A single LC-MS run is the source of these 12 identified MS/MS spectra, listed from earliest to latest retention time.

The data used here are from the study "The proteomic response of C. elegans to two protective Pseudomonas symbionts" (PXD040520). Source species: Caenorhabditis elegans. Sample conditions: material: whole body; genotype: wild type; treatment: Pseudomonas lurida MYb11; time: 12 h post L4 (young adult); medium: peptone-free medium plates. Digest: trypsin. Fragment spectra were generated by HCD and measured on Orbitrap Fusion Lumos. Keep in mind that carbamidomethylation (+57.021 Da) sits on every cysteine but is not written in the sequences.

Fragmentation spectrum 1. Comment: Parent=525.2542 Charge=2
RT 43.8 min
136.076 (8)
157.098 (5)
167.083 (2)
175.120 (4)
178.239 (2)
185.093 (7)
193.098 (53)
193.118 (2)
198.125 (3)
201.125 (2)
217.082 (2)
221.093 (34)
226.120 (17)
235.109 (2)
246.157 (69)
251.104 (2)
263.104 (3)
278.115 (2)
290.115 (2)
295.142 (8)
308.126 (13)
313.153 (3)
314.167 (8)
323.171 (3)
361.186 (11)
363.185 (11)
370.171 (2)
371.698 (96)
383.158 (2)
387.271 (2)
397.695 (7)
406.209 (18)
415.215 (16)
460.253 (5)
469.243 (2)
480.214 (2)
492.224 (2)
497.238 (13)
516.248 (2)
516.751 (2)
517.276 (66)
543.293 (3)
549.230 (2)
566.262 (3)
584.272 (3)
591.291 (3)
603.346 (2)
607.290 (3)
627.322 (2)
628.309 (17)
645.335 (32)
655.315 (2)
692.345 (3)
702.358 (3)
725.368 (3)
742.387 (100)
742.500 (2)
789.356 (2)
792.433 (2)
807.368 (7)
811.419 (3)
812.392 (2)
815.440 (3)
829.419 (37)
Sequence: GYSPQGVDAR - 99%
Mods: none
Formula: C44H68N14O16
Theoretical neutral mass: 1048.4938 Da
Mass error: +0.1 ppm
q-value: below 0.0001
Peaks accounted for: y1+ at 175.120 | y2+ at 246.157 | y3+ at 361.186 | y4+ at 460.253 | y5+ at 517.276 | y6+ at 645.335 | y6++ at 323.171 | y7+ at 742.387 | y7++ at 371.698 | y8+ at 829.419 | y8++ at 415.215 | b2+ at 221.093 | b3+ at 308.126 | y6-H2O+ at 627.322 | y6-NH3+ at 628.309 | y6-H2O++ at 314.167 | y7-NH3+ at 725.368 | y7-NH3++ at 363.185 | y8-NH3+ at 812.392 | y8-H2O++ at 406.209 | b3-H2O+ at 290.115 | a2+ at 193.098 | parent-H2O++ at 516.248 | internal-GV at 157.098 | internal-SP-H2O at 167.083 | internal-SP at 185.093 | internal-PQ-CO at 198.125 | internal-PQ at 226.120 | internal-YS at 251.104 | internal-SPQ-H2O at 295.142 | internal-SPQ at 313.153 | internal-PQGVD at 497.238 | imm Y at 136.076 | parent-H2O++ isotope at 516.751

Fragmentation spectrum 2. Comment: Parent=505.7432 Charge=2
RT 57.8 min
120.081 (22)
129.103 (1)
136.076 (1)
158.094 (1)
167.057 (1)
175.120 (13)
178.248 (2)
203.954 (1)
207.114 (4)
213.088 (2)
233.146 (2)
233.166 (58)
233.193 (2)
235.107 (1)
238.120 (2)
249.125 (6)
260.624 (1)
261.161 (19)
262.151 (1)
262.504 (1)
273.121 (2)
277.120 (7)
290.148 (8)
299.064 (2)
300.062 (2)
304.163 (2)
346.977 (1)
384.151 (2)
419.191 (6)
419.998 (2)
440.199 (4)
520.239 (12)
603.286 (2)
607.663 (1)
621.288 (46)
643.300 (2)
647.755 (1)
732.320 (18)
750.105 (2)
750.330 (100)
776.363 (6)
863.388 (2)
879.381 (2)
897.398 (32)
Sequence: LFETTEDR - 99%
Mods: none
Formula: C43H67N11O17
Theoretical neutral mass: 1009.4716 Da
Mass error: +0.2 ppm
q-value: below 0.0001
Protein match: Delta(12) fatty acid desaturase fat-2 (fat-2, G5EGA5)
Peaks accounted for: y1+ at 175.120 | y2+ at 290.148 | y3+ at 419.191 | y4+ at 520.239 | y4++ at 260.624 | y5+ at 621.288 | y6+ at 750.330 | y7+ at 897.398 | b2+ at 261.161 | y1-NH3+ at 158.094 | y2-NH3+ at 273.121 | y6-H2O+ at 732.320 | y7-H2O+ at 879.381 | y7-H2O++ at 440.199 | a2+ at 233.166 | internal-FE-CO at 249.125 | internal-FE at 277.120 | imm F at 120.081

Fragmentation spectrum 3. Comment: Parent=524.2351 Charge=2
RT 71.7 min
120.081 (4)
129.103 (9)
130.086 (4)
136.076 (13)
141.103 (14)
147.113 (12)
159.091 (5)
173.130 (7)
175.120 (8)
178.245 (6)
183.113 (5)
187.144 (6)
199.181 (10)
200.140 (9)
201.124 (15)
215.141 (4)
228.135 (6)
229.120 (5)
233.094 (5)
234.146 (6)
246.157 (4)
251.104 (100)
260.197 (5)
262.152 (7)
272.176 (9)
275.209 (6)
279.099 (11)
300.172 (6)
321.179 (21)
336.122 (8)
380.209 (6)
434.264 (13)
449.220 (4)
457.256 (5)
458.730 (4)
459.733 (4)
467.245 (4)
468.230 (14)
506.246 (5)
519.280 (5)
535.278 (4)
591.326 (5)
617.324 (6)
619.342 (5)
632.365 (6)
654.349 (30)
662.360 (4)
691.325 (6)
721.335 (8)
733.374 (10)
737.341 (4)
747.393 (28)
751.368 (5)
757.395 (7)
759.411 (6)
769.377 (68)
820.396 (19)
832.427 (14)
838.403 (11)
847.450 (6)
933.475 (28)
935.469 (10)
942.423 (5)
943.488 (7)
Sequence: DYDGYLSSK - 99%
Mods: none
Formula: C46H66N10O18
Theoretical neutral mass: 1046.4557 Da
Mass error: -0.0 ppm
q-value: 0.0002
Protein match: N-alpha-acetyltransferase 16, NatA auxiliary subunit (hpo-29, Q8WTL6)
Peaks accounted for: y1+ at 147.113 | y2+ at 234.146 | y3+ at 321.179 | y4+ at 434.264 | y6+ at 654.349 | y7+ at 769.377 | b2+ at 279.099 | y1-H2O+ at 129.103 | y1-NH3+ at 130.086 | y7-H2O+ at 751.368 | a2+ at 251.104 | internal-LS-CO at 173.130 | internal-LS-H2O at 183.113 | internal-LS at 201.124 | internal-YDG at 336.122 | imm Y at 136.076
Probable co-eluting peptide: IWDLEDKK/2 at m/z 523.78, with y2+ at 275.209 | b2+ at 300.172 | y4+ at 519.280 | y5+ at 632.365 | y6+ at 747.393 | y7+ at 933.475

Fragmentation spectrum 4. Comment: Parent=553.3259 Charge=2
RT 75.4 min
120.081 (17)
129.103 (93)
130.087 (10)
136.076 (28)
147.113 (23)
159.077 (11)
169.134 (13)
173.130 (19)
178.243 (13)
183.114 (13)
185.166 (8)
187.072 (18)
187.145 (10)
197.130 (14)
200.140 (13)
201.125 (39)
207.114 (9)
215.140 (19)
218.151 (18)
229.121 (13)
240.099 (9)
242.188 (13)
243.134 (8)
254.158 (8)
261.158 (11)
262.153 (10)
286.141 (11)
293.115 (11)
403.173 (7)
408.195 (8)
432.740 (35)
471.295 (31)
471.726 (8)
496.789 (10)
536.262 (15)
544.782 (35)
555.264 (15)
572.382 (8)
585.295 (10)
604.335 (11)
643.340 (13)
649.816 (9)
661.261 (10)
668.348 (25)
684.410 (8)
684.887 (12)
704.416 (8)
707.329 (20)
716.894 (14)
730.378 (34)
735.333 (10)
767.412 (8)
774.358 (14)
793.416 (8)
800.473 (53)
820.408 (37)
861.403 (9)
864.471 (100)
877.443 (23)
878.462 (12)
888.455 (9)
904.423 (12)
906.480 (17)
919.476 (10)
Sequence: IKPVLFM[+15.9949]NK - 99%
Mods: oxidation on M7
Formula: C52H88N12O12S
Theoretical neutral mass: 1104.6365 Da
Mass error: +0.6 ppm
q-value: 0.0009
Protein match: Elongation factor 2 (eef-2, P29691)
Peaks accounted for: y1+ at 147.113 | y2+ at 261.158 | y3+ at 408.195 | y4+ at 555.264 | y5+ at 668.348 | y6+ at 767.412 | y7+ at 864.471 | y7++ at 432.740 | y8++ at 496.789 | b2+ at 242.188 | y1-H2O+ at 129.103 | y1-NH3+ at 130.087 | y7-CH4SO+ at 800.473 | imm F at 120.081

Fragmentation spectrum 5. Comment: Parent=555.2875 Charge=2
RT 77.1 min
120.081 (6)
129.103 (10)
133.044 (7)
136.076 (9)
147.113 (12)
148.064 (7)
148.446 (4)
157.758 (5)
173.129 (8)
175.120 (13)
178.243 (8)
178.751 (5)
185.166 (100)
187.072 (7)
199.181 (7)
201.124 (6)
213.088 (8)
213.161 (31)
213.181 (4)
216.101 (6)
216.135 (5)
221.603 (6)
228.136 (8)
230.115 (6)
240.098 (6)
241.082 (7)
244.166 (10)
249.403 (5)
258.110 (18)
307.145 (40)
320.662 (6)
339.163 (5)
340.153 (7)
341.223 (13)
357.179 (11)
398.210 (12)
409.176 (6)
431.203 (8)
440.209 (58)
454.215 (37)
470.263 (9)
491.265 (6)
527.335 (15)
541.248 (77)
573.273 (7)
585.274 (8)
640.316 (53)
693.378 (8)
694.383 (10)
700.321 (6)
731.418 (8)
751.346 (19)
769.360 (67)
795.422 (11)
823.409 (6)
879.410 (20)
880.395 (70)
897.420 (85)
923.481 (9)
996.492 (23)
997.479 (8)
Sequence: LVQEVSFCK - 99%
Mods: only the fixed ones
Formula: C49H80N12O15S
Theoretical neutral mass: 1108.5587 Da
Mass error: +1.6 ppm
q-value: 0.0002
Protein match: Nematode cuticle collagen N-terminal domain-containing protein (col-98, O17805)
Peaks accounted for: y1+ at 147.113 | y2+ at 307.145 | y3+ at 454.215 | y4+ at 541.248 | y5+ at 640.316 | y5++ at 320.662 | y6+ at 769.360 | y7+ at 897.420 | y8+ at 996.492 | b2+ at 213.161 | b3+ at 341.223 | b4+ at 470.263 | y1-H2O+ at 129.103 | y6-H2O+ at 751.346 | y7-H2O+ at 879.410 | y7-NH3+ at 880.395 | y7-H2O++ at 440.209 | a2+ at 185.166 | internal-VQ at 228.136 | internal-QE-CO at 230.115 | internal-QE-H2O at 240.098 | internal-QE at 258.110 | internal-VQE at 357.179 | imm F at 120.081 | imm C(cam) at 133.044

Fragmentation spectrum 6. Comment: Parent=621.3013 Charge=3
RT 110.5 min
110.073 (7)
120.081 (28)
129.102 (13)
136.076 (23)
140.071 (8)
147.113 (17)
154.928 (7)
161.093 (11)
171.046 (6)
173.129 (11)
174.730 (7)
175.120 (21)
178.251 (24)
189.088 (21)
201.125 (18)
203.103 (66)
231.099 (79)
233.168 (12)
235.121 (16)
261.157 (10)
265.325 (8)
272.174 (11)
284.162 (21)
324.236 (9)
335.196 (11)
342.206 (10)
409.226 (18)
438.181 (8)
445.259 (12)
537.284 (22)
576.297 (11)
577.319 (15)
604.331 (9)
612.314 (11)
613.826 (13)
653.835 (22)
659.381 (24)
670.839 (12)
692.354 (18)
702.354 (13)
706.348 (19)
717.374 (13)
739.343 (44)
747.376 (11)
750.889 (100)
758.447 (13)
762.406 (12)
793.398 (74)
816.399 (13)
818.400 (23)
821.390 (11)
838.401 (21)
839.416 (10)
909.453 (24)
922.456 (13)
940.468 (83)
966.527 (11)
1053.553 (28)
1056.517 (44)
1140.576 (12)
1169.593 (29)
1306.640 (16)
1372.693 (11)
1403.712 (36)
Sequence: TEMPPHLFAVSDQAYR - 99%
Mods: none
Formula: C83H124N22O25S
Theoretical neutral mass: 1860.8829 Da
Mass error: -0.4 ppm
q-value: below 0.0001
Protein match: Myosin-1 (myo-1, P02567)
Peaks accounted for: y1+ at 175.120 | y3+ at 409.226 | y4+ at 537.284 | y6+ at 739.343 | y7+ at 838.401 | y8+ at 909.453 | y9+ at 1056.517 | y10+ at 1169.593 | y11+ at 1306.640 | y11++ at 653.835 | y12+ at 1403.712 | y12++ at 702.354 | y13++ at 750.889 | y14++ at 816.399 | b2+ at 231.099 | y7-NH3+ at 821.390 | y10-H2O++ at 576.297 | a2+ at 203.103 | internal-PH at 235.121 | internal-PPHL at 445.259 | imm H at 110.073 | imm F at 120.081 | imm Y at 136.076

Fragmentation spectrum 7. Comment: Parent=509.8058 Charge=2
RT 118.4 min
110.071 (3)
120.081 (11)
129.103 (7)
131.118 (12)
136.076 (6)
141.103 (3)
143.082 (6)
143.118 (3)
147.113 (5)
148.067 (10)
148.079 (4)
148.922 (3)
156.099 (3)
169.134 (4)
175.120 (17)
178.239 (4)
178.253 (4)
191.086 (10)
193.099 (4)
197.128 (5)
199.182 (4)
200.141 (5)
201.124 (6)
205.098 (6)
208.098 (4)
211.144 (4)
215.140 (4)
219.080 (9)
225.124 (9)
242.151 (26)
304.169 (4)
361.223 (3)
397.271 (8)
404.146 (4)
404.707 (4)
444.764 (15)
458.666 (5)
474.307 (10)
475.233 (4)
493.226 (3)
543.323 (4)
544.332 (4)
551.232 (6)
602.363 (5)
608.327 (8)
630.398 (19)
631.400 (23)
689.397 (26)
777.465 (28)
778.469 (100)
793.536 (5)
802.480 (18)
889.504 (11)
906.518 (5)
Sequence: LQFGVISVR - 99%
Mods: none
Formula: C47H79N13O12
Theoretical neutral mass: 1017.5971 Da
Mass error: -0.1 ppm
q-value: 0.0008
Protein match: DreBriN 1/DreBriN-like (Where Drebrin is from Developmentally REgulated BRaIN protein) family homolog (dbn-1, Q9XUT0)
Peaks accounted for: y1+ at 175.120 | y3+ at 361.223 | y4+ at 474.307 | y6+ at 630.398 | y7+ at 777.465 | b2+ at 242.151 | b2-NH3+ at 225.124 | internal-FGV at 304.169 | imm F at 120.081

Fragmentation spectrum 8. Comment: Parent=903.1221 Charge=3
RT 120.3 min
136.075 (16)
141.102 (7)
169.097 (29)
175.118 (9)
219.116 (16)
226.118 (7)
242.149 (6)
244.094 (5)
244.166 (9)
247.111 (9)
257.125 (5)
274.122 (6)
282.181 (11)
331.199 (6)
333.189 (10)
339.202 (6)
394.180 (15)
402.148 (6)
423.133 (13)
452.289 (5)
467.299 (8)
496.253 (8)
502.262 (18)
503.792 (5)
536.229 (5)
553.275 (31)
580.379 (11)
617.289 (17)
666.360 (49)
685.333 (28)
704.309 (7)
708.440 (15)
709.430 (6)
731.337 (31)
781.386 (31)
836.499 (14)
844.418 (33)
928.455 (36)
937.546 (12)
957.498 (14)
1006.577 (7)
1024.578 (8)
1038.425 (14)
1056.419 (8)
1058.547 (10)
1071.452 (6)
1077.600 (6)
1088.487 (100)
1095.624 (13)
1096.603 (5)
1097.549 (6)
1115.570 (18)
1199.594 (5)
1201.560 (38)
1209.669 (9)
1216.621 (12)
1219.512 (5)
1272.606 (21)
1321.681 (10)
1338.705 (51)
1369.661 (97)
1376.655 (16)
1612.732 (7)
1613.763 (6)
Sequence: KPQILQQTSAGGEPAICFDIGYSAR - 99%
Mods: only the fixed ones
Formula: C118H187N33O38S
Theoretical neutral mass: 2706.3435 Da
Mass error: +0.3 ppm
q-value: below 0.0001
Protein match: Disorganized muscle protein 1 (dim-1, Q18066)
Peaks accounted for: y1+ at 175.118 | y3+ at 333.189 | y4+ at 496.253 | y5+ at 553.275 | y6+ at 666.360 | y7+ at 781.386 | y8+ at 928.455 | y9+ at 1088.487 | y10+ at 1201.560 | y11+ at 1272.606 | y12+ at 1369.661 | y12++ at 685.333 | y15+ at 1612.732 | b4+ at 467.299 | b5+ at 580.379 | b6+ at 708.440 | b7+ at 836.499 | b8+ at 937.546 | b9+ at 1024.578 | b10+ at 1095.624 | b12+ at 1209.669 | b13+ at 1338.705 | y9-NH3+ at 1071.452 | y9-NH3++ at 536.229 | b3-NH3++ at 169.097 | b5-NH3++ at 282.181 | b9-H2O+ at 1006.577 | b9-H2O++ at 503.792 | b10-H2O+ at 1077.600 | b13-NH3+ at 1321.681 | b21-H2O++ at 1097.549 | internal-PQ at 226.118 | internal-QI at 242.149 | internal-GGE at 244.094 | internal-QQ at 257.125 | internal-IC at 274.122 | internal-PQI at 339.202 | internal-CFD at 423.133 | internal-PQIL at 452.289 | internal-PAICFD at 704.309 | imm Y at 136.075

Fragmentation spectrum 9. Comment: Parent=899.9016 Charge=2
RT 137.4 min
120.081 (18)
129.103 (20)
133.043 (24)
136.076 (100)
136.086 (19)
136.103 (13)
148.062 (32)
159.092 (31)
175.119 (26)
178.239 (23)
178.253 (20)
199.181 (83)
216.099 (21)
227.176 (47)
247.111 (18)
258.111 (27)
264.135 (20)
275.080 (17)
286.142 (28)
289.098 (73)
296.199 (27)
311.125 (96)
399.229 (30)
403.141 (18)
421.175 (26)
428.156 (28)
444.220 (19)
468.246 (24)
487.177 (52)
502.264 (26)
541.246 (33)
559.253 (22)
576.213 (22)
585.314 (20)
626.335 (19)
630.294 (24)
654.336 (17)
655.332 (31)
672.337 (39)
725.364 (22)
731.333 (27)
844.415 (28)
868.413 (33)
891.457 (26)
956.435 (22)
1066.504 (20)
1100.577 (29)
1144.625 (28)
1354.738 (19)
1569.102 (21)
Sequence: IIGDWSIAETNCQYE - 90%
Mods: only the fixed ones
Formula: C78H115N19O28S
Theoretical neutral mass: 1797.7880 Da
Mass error: +0.4 ppm
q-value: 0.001
Protein match: Proteasome subunit beta (pbs-7, P90868)
Peaks accounted for: y1+ at 148.062 | y2+ at 311.125 | b2+ at 227.176 | b4+ at 399.229 | b5+ at 585.314 | b6+ at 672.337 | y3-H2O+ at 421.175 | b6-H2O+ at 654.336 | a2+ at 199.181 | internal-IGD at 286.142 | internal-NCQ at 403.141 | imm C(cam) at 133.043 | imm Y at 136.076 | imm W at 159.092

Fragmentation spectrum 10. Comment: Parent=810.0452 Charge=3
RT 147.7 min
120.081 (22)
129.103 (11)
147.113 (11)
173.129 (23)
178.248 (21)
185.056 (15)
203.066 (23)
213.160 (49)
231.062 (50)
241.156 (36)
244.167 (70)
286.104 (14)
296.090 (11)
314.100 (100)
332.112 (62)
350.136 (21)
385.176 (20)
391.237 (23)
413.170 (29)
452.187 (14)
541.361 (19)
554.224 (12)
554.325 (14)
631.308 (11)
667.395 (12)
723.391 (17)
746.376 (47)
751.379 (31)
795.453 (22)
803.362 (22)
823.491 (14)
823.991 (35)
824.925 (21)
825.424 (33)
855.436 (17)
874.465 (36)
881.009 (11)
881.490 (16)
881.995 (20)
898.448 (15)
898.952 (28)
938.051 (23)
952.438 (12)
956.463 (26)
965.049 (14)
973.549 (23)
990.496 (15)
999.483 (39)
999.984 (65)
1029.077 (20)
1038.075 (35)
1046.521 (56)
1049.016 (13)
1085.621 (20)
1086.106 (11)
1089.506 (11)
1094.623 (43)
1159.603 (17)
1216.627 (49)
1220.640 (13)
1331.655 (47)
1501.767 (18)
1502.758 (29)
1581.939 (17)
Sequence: DDTVSDFFGIDGIGDKPEEFPK - 99%
Mods: none
Formula: C109H158N24O39
Theoretical neutral mass: 2427.1118 Da
Mass error: +0.8 ppm
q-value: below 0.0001
Protein match: Nucleoside hydrolase (Y43F8C.13, Q9XWN7)
Peaks accounted for: y1+ at 147.113 | y2+ at 244.167 | y3+ at 391.237 | y6+ at 746.376 | y7+ at 874.465 | y9+ at 1046.521 | y10+ at 1159.603 | y11+ at 1216.627 | y12+ at 1331.655 | y14+ at 1501.767 | y14++ at 751.379 | y15++ at 824.925 | y16++ at 898.448 | y18++ at 999.483 | y19++ at 1049.016 | b2+ at 231.062 | b3+ at 332.112 | y1-H2O+ at 129.103 | y5-H2O+ at 631.308 | b3-H2O+ at 314.100 | b4-H2O+ at 413.170 | a2+ at 203.066 | internal-SDF at 350.136 | imm F at 120.081 | y15++ isotope at 825.424 | y16++ isotope at 898.952 | y18++ isotope at 999.984 | y14+ isotope at 1502.758

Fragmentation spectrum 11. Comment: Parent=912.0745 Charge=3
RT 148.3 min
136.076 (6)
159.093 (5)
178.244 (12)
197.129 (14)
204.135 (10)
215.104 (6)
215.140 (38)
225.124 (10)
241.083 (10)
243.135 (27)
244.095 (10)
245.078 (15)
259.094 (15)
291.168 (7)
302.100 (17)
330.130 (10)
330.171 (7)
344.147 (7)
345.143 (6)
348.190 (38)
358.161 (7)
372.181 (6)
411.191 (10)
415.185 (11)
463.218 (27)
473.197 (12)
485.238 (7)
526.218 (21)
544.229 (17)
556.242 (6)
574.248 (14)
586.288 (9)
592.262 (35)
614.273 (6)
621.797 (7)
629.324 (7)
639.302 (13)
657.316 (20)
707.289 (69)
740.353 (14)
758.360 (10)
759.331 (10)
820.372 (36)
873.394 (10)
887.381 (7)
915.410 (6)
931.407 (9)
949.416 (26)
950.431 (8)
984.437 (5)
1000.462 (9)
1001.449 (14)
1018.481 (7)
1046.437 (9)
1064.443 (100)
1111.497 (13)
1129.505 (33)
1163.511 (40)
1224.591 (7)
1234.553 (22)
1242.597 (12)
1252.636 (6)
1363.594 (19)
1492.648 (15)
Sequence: EIADDLTDQQLEEAVDEIDEDGSGK - 99%
Mods: none
Formula: C111H176N28O52
Theoretical neutral mass: 2733.1988 Da
Mass error: +1.0 ppm
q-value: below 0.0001
Protein match: EF-hand domain-containing protein (pat-10, G5EF37)
Peaks accounted for: y2+ at 204.135 | y3+ at 291.168 | y4+ at 348.190 | y5+ at 463.218 | y6+ at 592.262 | y7+ at 707.289 | y8+ at 820.372 | y9+ at 949.416 | y10+ at 1064.443 | y11+ at 1163.511 | y12+ at 1234.553 | y13+ at 1363.594 | y14+ at 1492.648 | b2+ at 243.135 | b5+ at 544.229 | b6+ at 657.316 | b7+ at 758.360 | b8+ at 873.394 | b9+ at 1001.449 | b10+ at 1129.505 | b11+ at 1242.597 | y6-H2O+ at 574.248 | y7-H2O++ at 345.143 | y10-H2O+ at 1046.437 | b2-H2O+ at 225.124 | b4-H2O+ at 411.191 | b5-H2O+ at 526.218 | b6-H2O+ at 639.302 | b7-H2O+ at 740.353 | b10-H2O+ at 1111.497 | b11-H2O+ at 1224.591 | a2+ at 215.140 | internal-VD at 215.104 | internal-EE-H2O at 241.083 | internal-DQ at 244.095 | internal-DE at 245.078 | internal-EE at 259.094 | internal-ADD at 302.100 | internal-EEA at 330.130 | internal-DDL at 344.147 | internal-DEI at 358.161 | internal-LEE at 372.181 | internal-IADD at 415.185 | internal-DQQL at 485.238

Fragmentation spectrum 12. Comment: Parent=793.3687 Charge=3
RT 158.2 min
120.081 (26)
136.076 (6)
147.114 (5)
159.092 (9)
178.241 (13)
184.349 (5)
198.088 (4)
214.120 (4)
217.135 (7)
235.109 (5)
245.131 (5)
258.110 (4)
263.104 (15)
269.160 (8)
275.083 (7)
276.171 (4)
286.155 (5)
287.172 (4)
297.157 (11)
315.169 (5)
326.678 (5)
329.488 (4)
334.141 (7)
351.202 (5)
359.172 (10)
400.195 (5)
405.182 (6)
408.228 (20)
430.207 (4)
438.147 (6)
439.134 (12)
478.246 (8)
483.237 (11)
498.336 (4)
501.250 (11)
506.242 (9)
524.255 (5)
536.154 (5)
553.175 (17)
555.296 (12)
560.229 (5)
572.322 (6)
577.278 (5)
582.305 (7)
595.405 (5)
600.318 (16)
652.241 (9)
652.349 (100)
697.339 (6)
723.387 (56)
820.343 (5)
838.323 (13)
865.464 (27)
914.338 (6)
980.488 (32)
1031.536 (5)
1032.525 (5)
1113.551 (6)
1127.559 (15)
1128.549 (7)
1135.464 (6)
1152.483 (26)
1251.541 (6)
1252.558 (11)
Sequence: AGSVWVNCYDVFDAAAPFGGFK - 99%
Mods: only the fixed ones
Formula: C111H152N26O31S
Theoretical neutral mass: 2377.0838 Da
Mass error: +0.2 ppm
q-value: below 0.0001
Protein match: Aldehyde dehydrogenase domain-containing protein (alh-1, Q20780)
Peaks accounted for: y1+ at 147.114 | y3+ at 351.202 | y4+ at 408.228 | y5+ at 555.296 | y6+ at 652.349 | y6++ at 326.678 | y7+ at 723.387 | y9+ at 865.464 | y10+ at 980.488 | y11+ at 1127.559 | b4+ at 315.169 | b5+ at 501.250 | b6+ at 600.318 | b10+ at 1152.483 | b11+ at 1251.541 | y2-H2O+ at 276.171 | b3-H2O+ at 198.088 | b4-H2O+ at 297.157 | b5-H2O+ at 483.237 | b6-H2O+ at 582.305 | b7-NH3+ at 697.339 | b10-NH3+ at 1135.464 | a4+ at 287.172 | a6+ at 572.322 | internal-VN at 214.120 | internal-PF-CO at 217.135 | internal-FD-CO at 235.109 | internal-PF at 245.131 | internal-DAA at 258.110 | internal-FD at 263.104 | internal-NC at 275.083 | internal-VW at 286.155 | internal-FDA at 334.141 | internal-PFGG at 359.172 | internal-FDAA at 405.182 | internal-NCY at 438.147 | internal-PFGGF at 506.242 | internal-NCYD at 553.175 | internal-WVNC at 560.229 | imm F at 120.081 | imm Y at 136.076 | imm W at 159.092